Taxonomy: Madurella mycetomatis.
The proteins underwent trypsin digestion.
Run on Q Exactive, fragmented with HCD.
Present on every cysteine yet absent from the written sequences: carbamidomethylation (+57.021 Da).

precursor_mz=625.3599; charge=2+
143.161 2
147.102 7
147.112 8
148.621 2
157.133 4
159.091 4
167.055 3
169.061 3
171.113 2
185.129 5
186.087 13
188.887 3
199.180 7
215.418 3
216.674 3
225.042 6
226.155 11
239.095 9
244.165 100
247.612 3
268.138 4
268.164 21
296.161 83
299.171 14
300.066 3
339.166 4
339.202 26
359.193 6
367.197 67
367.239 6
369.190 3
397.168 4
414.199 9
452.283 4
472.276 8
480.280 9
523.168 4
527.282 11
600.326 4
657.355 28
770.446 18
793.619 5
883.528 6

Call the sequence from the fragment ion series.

Precursor at m/z 625.3599 and 2+, hence neutral mass 1248.705 Da.

y ladder (C-terminus first), start = water + proton (19.018):
y1 147.112: +128.094 = K
y2 244.165: +97.053 = P
y3 359.193: +115.028 = D
y4 472.276: +113.083 = L/I
y5 600.326: +128.050 = Q
y6 657.355: +57.029 = G
y7 770.446: +113.091 = L/I
y8 883.528: +113.082 = L/I
MH+ - last y ion: 366.18 = a gap that this step does not resolve

b ladder from the N-terminus, baseline proton = 1.007:
b ion 296.161: +295.154 = a gap that this step does not resolve
b ion 367.197: +71.036 = A
b ion 480.280: +113.083 = L/I

Sequence with mass gaps: (295.154 Da)ALLGQLDPK. Each L may be isoleucine.

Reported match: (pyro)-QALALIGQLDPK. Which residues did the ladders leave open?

(pyro)-QAL weighs 295.153, for the gap of 295.154.
Whole peptide: calculated 1248.708 Da, measured 1248.705.

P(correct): 99%
Peak assignments: y_2 (244.165), b_3 (296.161), b_4 (367.197), y_6 (657.355), a_4 (339.202), a_3 (268.164), y_7 (770.446), internal IGQ (299.171), internal GQ (186.087), y_2-18 (226.155), b_5 (480.280), internal GQLD (414.199), y_1 (147.112), y_4 (472.276), y_8 (883.528), y_3 (359.193), internal AL (185.129), internal AL-28 (157.133), a_5 (452.283), y_5 (600.326), internal IG (171.113)